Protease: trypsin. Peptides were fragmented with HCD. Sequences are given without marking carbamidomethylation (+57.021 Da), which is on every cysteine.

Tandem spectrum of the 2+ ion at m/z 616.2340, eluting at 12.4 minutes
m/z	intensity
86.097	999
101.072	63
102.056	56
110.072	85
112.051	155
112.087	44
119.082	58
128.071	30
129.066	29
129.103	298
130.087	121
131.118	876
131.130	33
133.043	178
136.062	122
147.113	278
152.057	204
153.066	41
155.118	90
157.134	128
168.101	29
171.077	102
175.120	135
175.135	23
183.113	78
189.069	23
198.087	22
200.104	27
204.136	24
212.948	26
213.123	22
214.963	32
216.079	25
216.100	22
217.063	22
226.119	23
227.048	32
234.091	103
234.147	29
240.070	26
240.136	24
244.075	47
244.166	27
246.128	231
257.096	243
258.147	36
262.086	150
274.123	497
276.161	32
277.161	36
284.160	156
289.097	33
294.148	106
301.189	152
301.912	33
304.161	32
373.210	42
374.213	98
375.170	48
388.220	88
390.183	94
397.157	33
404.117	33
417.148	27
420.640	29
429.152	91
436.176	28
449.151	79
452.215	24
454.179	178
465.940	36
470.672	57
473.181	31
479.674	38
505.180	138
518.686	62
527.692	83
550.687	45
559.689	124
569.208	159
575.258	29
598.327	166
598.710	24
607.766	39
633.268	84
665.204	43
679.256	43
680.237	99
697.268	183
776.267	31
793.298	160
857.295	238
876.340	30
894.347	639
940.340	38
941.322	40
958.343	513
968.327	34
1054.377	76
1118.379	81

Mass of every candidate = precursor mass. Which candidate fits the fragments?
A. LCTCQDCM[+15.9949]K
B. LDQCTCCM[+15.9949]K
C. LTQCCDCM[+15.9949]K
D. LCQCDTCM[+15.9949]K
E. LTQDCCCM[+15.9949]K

LCTCQDCM[+15.9949]K, choice A. Matches among the b and y ions: 13 for A, 5 for B, 6 for C, 8 for D and 5 for E.

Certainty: near certain, 99%
What each peak is:
- imm L/I, 86.097
- imm Q, 101.072
- y1-H2O, 129.103
- y1-NH3, 130.087
- imm C(cam), 133.043
- y1, 147.113
- a2, 246.128
- b2, 274.123
- y2, 294.148
- b3, 375.170
- y3-CH4SO, 390.183
- y6-NH3^2, 420.640
- y6^2, 429.152
- y3, 454.179
- y7-H2O^2, 470.672
- y7^2, 479.674
- y8-CH4SO^2, 527.692
- y8-H2O^2, 550.687
- y8^2, 559.689
- y4, 569.208
- y5-CH4SO, 633.268
- y5-H2O, 679.256
- y5-NH3, 680.237
- y5, 697.268
- y6-CH4SO, 793.298
- y6, 857.295
- y7-CH4SO, 894.347
- y7-H2O, 940.340
- y7-NH3, 941.322
- y7, 958.343
- y8-CH4SO, 1054.377
- y8, 1118.379